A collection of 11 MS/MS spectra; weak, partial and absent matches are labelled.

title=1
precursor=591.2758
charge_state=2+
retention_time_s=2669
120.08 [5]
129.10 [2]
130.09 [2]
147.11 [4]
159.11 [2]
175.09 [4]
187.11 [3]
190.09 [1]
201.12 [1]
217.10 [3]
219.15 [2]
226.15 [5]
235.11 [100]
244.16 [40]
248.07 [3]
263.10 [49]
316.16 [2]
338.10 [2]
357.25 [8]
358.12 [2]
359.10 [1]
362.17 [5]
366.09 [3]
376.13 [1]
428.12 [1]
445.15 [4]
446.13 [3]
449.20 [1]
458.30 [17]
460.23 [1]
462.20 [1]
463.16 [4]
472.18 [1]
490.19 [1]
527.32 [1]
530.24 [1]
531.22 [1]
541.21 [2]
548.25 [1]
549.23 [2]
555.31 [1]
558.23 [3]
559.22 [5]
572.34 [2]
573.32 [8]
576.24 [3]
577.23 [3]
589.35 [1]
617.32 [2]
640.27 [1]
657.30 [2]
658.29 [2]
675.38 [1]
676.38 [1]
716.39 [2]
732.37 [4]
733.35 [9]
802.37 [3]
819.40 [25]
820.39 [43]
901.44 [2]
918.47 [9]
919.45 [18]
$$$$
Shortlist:
* DFVSC[+57.0215]N[+0.9840]TLPK, 0.99
Mods: carbamidomethylation on C5 and deamidation on N6
Measured neutral mass: 1180.537 Da
Peaks accounted for:
m/z 120.08: imm. F
m/z 129.10: y1-H2O
m/z 130.09: y1-NH3
m/z 147.11: y1
m/z 159.11: int VS-CO
m/z 187.11: int VS
m/z 226.15: y2-H2O
m/z 235.11: a2
m/z 244.16: y2
m/z 248.07: int SC[+57.0215]
m/z 263.10: b2
m/z 357.25: y3
m/z 362.17: b3
m/z 449.20: b4
m/z 458.30: y4
m/z 460.23: y8^2
m/z 490.19: int C[+57.0215]N[+0.9840]TL
m/z 555.31: y5-H2O
m/z 573.32: y5
m/z 733.35: y6
m/z 802.37: y7-H2O
m/z 820.39: y7
m/z 901.44: y8-H2O
m/z 919.45: y8

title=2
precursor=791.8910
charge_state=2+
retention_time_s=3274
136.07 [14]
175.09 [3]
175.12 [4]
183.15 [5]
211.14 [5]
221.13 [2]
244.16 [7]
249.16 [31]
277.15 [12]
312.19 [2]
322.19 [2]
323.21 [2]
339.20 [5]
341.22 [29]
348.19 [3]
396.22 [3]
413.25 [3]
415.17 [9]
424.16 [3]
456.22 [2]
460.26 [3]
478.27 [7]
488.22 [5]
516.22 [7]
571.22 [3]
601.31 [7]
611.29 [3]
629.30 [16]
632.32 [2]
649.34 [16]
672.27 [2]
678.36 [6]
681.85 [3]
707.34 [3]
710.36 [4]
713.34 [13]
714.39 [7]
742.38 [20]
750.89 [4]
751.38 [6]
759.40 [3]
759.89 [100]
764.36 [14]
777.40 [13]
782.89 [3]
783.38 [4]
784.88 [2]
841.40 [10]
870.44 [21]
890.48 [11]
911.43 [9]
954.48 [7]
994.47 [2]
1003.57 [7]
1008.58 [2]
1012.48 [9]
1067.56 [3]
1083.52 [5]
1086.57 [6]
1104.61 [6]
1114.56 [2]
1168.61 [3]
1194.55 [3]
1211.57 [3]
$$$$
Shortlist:
* YGH[+57.0215]TLIQPFM[+15.9949]FR, 0.75
Measured neutral mass: 1581.767 Da
Peaks accounted for:
m/z 136.07: imm. Y
m/z 175.12: y1
m/z 322.19: y2
m/z 339.20: int IQP
m/z 415.17: b3
m/z 488.22: a4
m/z 516.22: b4
m/z 601.31: a5
m/z 611.29: b5-H2O
m/z 629.30: b5
m/z 649.34: y5-CH4SO
m/z 678.36: y11-CH4SO^2
m/z 681.85: y10^2
m/z 710.36: y11^2
m/z 713.34: y5
m/z 714.39: a6
m/z 742.38: b6
m/z 759.89: p-CH4SO^2
m/z 777.40: y6-CH4SO
m/z 782.89: p-H2O^2
m/z 783.38: p-NH3^2
m/z 841.40: y6
m/z 870.44: b7
m/z 890.48: y7-CH4SO
m/z 954.48: y7
m/z 1003.57: y8-CH4SO
m/z 1067.56: y8
m/z 1086.57: a9
m/z 1104.61: y9-CH4SO
m/z 1114.56: b9
m/z 1168.61: y9

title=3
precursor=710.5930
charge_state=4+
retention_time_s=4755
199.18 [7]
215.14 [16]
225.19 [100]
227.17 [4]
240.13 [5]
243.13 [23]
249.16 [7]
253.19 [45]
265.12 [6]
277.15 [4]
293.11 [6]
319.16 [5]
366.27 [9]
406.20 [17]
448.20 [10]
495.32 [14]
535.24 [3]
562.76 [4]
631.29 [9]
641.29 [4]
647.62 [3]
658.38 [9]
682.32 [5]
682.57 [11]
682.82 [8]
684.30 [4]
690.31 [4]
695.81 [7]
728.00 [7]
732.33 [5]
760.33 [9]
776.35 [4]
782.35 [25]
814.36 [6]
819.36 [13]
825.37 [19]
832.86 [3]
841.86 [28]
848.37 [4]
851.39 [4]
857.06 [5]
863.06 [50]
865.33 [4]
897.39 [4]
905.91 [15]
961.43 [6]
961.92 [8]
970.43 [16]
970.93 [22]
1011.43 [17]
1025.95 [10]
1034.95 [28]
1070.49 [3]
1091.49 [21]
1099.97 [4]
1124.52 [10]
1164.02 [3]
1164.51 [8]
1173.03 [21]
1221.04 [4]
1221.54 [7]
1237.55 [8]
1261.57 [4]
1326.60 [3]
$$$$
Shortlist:
* [+26.0157]-LLLEYLEEKYEEHLYERDEGDK, 0.80
Measured neutral mass: 2838.343 Da
Peaks accounted for:
m/z 199.18: int LL-CO
m/z 215.14: int LE-CO
m/z 225.19: a2
m/z 227.17: int LL
m/z 243.13: int LE
m/z 249.16: int YL-CO
m/z 253.19: b2
m/z 265.12: int EY-CO
m/z 277.15: int YL
m/z 293.11: int EY
m/z 319.16: y3
m/z 366.27: b3
m/z 406.20: int LEY
m/z 448.20: y4
m/z 495.32: b4
m/z 535.24: int EYLE
m/z 562.76: y9^2
m/z 631.29: y10^2
m/z 658.38: b5
m/z 690.31: y16^3
m/z 695.81: y11^2
m/z 728.00: y17^3
m/z 760.33: y12^2
m/z 782.35: y18^3
m/z 825.37: y19^3
m/z 832.86: y13-H2O^2
m/z 841.86: y13^2
m/z 848.37: y7
m/z 863.06: y20^3
m/z 897.39: y14-NH3^2
m/z 905.91: y14^2
m/z 961.43: y15-H2O^2
m/z 961.92: y15-NH3^2
m/z 970.43: y15^2
m/z 970.93: y15^2 13C
m/z 1011.43: y8
m/z 1025.95: y16-H2O^2
m/z 1034.95: y16^2
m/z 1091.49: y17^2
m/z 1124.52: y9
m/z 1164.02: y18-H2O^2
m/z 1164.51: y18-NH3^2
m/z 1173.03: y18^2
m/z 1237.55: y19^2
m/z 1261.57: y10

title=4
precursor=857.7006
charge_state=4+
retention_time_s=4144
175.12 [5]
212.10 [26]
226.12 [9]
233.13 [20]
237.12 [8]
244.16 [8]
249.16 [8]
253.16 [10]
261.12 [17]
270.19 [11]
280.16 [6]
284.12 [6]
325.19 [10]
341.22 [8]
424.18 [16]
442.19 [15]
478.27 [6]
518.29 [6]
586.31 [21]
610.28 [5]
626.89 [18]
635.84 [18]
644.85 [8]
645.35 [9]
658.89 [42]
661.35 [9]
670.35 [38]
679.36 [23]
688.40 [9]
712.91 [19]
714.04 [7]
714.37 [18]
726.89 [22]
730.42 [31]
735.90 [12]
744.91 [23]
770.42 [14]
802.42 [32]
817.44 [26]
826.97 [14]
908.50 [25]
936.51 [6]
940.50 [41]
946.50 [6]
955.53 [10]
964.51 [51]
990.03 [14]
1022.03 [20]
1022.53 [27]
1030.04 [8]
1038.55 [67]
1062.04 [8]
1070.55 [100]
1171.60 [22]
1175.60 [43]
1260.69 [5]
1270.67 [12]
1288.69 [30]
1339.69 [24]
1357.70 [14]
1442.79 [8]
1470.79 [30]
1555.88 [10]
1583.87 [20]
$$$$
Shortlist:
* KFELGLEFPNLPYYIDGDVK[+57.0215]LTQSMAIIR, 0.25
* KFELGLEFPNLPYYIDGDVKLTQSM[+57.0215]AIIR, 0.10
The doubt is over which residue is modified.
Measured neutral mass: 3426.773 Da
Peaks accounted for (best match):
m/z 175.12: y1
m/z 212.10: int PN
m/z 233.13: int PY-CO
m/z 261.12: int PY
m/z 270.19: y2-H2O
m/z 325.19: int PNL
m/z 424.18: int PYY
m/z 518.29: b4
m/z 635.84: b11-H2O^2
m/z 644.85: b11^2
m/z 645.35: b11^2 13C
m/z 658.89: y11^2
m/z 688.40: b6
m/z 714.04: y18^3
m/z 735.90: y13-H2O^2
m/z 744.91: y13^2
m/z 802.42: y14^2
m/z 817.44: b7
m/z 936.51: a8
m/z 940.50: y16^2
m/z 946.50: b8-H2O
m/z 964.51: b8
m/z 1022.03: y17^2
m/z 1022.53: y17^2 13C
m/z 1062.04: y18-NH3^2
m/z 1070.55: y18^2
m/z 1175.60: b10
m/z 1260.69: a11
m/z 1270.67: b11-H2O
m/z 1288.69: b11

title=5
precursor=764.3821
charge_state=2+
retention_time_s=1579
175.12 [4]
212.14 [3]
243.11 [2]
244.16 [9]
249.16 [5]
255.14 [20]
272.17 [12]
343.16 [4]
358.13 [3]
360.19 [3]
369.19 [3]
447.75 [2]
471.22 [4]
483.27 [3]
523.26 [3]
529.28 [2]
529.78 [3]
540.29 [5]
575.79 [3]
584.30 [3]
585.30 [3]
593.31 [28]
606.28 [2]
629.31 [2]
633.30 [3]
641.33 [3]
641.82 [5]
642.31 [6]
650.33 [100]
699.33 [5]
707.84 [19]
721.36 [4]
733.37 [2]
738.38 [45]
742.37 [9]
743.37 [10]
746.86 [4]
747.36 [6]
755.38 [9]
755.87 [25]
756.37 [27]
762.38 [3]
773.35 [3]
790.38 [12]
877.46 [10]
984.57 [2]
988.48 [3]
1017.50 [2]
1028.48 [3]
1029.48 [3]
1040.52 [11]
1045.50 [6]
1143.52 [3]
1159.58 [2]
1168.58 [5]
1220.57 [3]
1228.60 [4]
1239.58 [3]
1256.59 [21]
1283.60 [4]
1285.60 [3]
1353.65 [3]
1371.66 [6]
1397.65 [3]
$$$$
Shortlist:
* LN[+0.9840]NQYRPTGPNPR, 0.80
* LNN[+0.9840]QYRPTGPNPR, 0.20
The doubt is over which residue is modified.
Measured neutral mass: 1526.750 Da
Peaks accounted for (best match):
m/z 175.12: y1
m/z 243.11: int NQ
m/z 255.14: y2-NH3
m/z 272.17: y2
m/z 343.16: b3
m/z 358.13: int N[+0.9840]NQ
m/z 369.19: y3-NH3
m/z 447.75: y8^2
m/z 471.22: b4
m/z 483.27: y4
m/z 523.26: b9^2
m/z 529.28: y9^2
m/z 540.29: y5
m/z 584.30: y10-H2O^2
m/z 593.31: y10^2
m/z 641.33: y6
m/z 641.82: y11-NH3^2
m/z 642.31: y11-NH3^2 13C
m/z 650.33: y11^2
m/z 699.33: y12-NH3^2
m/z 707.84: y12^2
m/z 721.36: y7-NH3
m/z 738.38: y7
m/z 755.38: p-H2O^2
m/z 755.87: p-NH3^2
m/z 756.37: p-NH3^2 13C
m/z 762.38: a6
m/z 773.35: b6-NH3
m/z 790.38: b6
m/z 877.46: y8-NH3
m/z 988.48: b8
m/z 1017.50: a9
m/z 1028.48: b9-NH3
m/z 1029.48: b9-NH3 13C
m/z 1040.52: y9-NH3
m/z 1045.50: b9
m/z 1168.58: y10-NH3
m/z 1228.60: a11
m/z 1239.58: b11-NH3
m/z 1256.59: b11
m/z 1353.65: b12
m/z 1397.65: y12-NH3

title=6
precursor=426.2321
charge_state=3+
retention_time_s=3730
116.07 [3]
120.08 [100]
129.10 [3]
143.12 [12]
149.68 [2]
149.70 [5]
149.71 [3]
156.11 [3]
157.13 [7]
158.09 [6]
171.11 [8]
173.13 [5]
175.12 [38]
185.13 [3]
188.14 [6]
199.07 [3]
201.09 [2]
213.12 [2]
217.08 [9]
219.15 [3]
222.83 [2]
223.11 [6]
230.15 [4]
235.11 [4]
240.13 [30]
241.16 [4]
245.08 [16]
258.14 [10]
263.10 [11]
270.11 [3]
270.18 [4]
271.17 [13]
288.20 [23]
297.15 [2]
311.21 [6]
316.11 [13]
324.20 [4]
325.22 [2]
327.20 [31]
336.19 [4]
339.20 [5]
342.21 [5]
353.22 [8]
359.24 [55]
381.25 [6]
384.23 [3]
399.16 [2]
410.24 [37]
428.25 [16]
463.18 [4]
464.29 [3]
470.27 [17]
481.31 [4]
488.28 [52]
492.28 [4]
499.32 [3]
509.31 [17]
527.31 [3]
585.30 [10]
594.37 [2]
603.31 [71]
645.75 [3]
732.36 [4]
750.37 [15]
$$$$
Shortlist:
* GLK[+27.9949]TVFDEAIR, 0.50
* [+27.9949]-GLKTVFDEAIR, 0.35
The doubt is over which residue is modified.
Measured neutral mass: 1275.674 Da
Peaks accounted for (best match):
m/z 120.08: imm. F
m/z 143.12: a2
m/z 157.13: int AI-CO
m/z 158.09: y1-NH3
m/z 171.11: b2
m/z 175.12: y1
m/z 185.13: int AI
m/z 201.09: int EA
m/z 217.08: int DE-CO
m/z 230.15: int K[+27.9949]T-CO
m/z 235.11: int FD-CO
m/z 240.13: int K[+27.9949]T-H2O
m/z 245.08: int DE
m/z 258.14: int K[+27.9949]T
m/z 263.10: int FD
m/z 270.18: int LK[+27.9949]
m/z 271.17: y2-NH3
m/z 288.20: y2
m/z 316.11: int DEA
m/z 327.20: b3
m/z 342.21: y3-NH3
m/z 359.24: y3
m/z 410.24: b4-H2O
m/z 428.25: b4
m/z 463.18: int FDEA
m/z 470.27: y4-H2O
m/z 488.28: y4
m/z 499.32: a5
m/z 509.31: b5-H2O
m/z 527.31: b5
m/z 585.30: y5-H2O
m/z 603.31: y5
m/z 732.36: y6-H2O
m/z 750.37: y6

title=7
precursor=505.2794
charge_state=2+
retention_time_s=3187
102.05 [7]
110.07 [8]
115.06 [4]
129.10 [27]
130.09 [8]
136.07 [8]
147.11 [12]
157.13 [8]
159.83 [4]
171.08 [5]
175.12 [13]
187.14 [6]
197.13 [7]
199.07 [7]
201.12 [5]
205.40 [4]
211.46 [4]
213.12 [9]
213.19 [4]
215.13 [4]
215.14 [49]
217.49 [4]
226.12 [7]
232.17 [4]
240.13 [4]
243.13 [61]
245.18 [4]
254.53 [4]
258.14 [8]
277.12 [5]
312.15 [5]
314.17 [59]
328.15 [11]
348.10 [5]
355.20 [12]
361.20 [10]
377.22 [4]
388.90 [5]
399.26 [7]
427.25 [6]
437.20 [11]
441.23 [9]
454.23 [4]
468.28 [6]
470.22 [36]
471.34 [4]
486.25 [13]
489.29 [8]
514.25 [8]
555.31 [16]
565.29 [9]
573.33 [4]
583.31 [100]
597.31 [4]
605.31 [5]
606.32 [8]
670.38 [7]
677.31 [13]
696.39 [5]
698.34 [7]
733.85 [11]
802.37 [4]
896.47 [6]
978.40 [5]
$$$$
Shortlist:
* IEAIPQ[-17.0265]IDK, 0.70
Measured neutral mass: 1008.544 Da
Peaks accounted for:
m/z 102.05: imm. E
m/z 129.10: y1-H2O
m/z 130.09: y1-NH3
m/z 147.11: y1
m/z 215.14: a2
m/z 243.13: b2
m/z 314.17: b3
m/z 399.26: a4
m/z 427.25: b4
m/z 437.20: int PQ[-17.0265]ID
m/z 486.25: y4
m/z 565.29: y5-H2O
m/z 583.31: y5
m/z 696.39: y6
m/z 896.47: y8

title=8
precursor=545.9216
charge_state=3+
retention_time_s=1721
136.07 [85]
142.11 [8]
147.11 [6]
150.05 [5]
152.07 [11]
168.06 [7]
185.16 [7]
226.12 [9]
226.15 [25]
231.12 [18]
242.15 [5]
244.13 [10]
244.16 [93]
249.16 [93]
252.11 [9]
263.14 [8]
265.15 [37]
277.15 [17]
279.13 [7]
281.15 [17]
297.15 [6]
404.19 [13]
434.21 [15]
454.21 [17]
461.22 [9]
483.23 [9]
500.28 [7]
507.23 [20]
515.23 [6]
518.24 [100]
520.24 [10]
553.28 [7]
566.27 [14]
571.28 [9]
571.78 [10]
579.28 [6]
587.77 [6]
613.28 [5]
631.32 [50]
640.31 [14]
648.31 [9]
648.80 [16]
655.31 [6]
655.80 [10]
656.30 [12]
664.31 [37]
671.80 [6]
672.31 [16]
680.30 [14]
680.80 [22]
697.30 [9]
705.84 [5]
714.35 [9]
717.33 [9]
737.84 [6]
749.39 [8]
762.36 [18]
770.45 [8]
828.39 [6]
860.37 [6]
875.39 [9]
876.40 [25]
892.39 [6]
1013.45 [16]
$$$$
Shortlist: unknown
Measured neutral mass: 1634.743 Da

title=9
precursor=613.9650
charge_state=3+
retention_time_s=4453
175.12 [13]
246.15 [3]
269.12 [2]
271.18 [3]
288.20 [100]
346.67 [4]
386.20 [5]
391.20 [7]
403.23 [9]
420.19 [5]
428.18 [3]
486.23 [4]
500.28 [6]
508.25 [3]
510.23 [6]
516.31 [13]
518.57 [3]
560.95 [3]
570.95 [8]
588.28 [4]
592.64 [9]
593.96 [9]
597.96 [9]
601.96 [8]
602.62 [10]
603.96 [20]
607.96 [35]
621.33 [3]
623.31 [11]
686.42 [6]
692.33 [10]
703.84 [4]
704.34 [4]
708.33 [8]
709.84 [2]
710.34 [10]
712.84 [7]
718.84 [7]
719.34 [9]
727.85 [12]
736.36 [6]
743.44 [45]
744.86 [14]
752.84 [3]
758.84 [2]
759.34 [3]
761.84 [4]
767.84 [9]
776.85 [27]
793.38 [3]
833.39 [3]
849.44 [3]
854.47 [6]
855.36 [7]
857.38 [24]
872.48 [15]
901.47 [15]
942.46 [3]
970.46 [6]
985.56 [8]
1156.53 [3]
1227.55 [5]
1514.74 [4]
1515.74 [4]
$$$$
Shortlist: not identified
Measured neutral mass: 1838.873 Da

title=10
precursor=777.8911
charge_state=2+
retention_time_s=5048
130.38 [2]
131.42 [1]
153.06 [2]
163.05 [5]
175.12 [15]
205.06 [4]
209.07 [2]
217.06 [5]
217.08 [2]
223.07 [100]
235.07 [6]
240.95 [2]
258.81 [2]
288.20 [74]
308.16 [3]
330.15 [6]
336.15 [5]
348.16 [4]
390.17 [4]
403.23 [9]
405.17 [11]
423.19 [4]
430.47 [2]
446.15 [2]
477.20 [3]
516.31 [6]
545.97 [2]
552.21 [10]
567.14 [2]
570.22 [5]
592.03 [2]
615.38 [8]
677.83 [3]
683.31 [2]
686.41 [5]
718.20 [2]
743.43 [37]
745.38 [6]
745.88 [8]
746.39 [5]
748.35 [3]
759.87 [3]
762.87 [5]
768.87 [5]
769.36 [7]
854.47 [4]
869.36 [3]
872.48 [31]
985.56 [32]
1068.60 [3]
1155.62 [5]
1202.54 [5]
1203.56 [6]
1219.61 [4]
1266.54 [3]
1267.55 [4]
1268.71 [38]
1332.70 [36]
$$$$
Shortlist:
* AEISM[+15.9949]LEGAVLDIR with a sodium ion in place of a proton (+21.982 Da) (unlocalised), 0.90
Measured neutral mass: 1553.768 Da
Peaks accounted for:
m/z 175.12: y1
m/z 205.06: b2-H2O
m/z 217.06: int SM[+15.9949]-H2O
m/z 223.07: b2
m/z 235.07: int SM[+15.9949]
m/z 288.20: y2
m/z 308.16: a3
m/z 330.15: int ISM[+15.9949]-H2O
m/z 336.15: b3
m/z 348.16: int ISM[+15.9949]
m/z 390.17: int M[+15.9949]LE
m/z 403.23: y3
m/z 405.17: b4-H2O
m/z 423.19: b4
m/z 477.20: int SM[+15.9949]LE
m/z 516.31: y4
m/z 552.21: b5-H2O
m/z 570.22: b5
m/z 615.38: y5
m/z 683.31: b6
m/z 686.41: y6
m/z 743.43: y7
m/z 769.36: p-NH3^2
m/z 854.47: y8-H2O
m/z 869.36: b8
m/z 872.48: y8
m/z 985.56: y9
m/z 1068.60: y10-CH4SO
m/z 1219.61: y11
m/z 1268.71: y12-CH4SO
m/z 1332.70: y12

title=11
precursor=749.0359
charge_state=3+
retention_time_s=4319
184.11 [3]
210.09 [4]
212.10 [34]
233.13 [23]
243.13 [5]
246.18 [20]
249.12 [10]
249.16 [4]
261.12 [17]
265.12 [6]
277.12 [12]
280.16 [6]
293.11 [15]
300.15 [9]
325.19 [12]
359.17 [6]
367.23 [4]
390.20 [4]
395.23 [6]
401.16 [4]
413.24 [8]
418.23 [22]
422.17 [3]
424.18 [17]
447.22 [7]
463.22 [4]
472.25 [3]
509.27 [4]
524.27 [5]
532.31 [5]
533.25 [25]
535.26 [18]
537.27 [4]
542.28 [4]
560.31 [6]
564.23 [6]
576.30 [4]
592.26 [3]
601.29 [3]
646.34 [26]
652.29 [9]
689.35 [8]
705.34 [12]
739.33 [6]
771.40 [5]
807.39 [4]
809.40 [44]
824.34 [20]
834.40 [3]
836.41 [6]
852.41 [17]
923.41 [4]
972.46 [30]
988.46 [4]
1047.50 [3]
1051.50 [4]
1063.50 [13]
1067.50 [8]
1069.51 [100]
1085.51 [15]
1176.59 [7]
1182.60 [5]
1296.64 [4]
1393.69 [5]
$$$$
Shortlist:
* FELGLEFP[+15.9949]NLPYYIDGDVK, 0.45
Measured neutral mass: 2244.086 Da
Peaks accounted for:
m/z 233.13: int FP[+15.9949]-CO
m/z 243.13: int EL
m/z 246.18: y2
m/z 249.12: a2
m/z 261.12: int FP[+15.9949]
m/z 277.12: b2
m/z 300.15: int ELG
m/z 325.19: int NLP
m/z 390.20: b3
m/z 401.16: int IDGD
m/z 413.24: int ELGL
m/z 418.23: y4
m/z 424.18: int PYY
m/z 447.22: b4
m/z 532.31: a5
m/z 533.25: y5
m/z 535.26: y9^2
m/z 537.27: int LPYY
m/z 560.31: b5
m/z 601.29: int P[+15.9949]NLPY
m/z 646.34: y6
m/z 652.29: int PYYID
m/z 689.35: b6
m/z 705.34: y12^2
m/z 809.40: y7
m/z 834.40: y14-H2O^2
m/z 836.41: b7
m/z 972.46: y8
m/z 1051.50: y9-H2O
m/z 1063.50: b9
m/z 1069.51: y9
m/z 1176.59: b10
m/z 1182.60: y10
m/z 1296.64: y11

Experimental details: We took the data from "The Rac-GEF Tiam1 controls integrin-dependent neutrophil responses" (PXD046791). Sample: Mus musculus. The study asks how the Rac-GEF Tiam1 controls neutrophil adhesion, migration and effector responses. Proteins binding nucleotide-free GST-Rac1-G15A were pulled down from fMLP-stimulated wild type and Tiam1 knockout mouse neutrophils and identified by mass spectrometry. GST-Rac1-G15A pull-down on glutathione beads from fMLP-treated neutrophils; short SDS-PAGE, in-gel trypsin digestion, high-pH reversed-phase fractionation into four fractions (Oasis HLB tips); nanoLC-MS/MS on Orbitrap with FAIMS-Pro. The sample: material: neutrophils; treatment: fMLP; bait GST-Rac1-G15A; extract: GST-Rac1-G15A pull-down, high-pH reversed-phase fractions. Proteolysis: trypsin. Instrument: Orbitrap Fusion Lumos (fragmentation by HCD).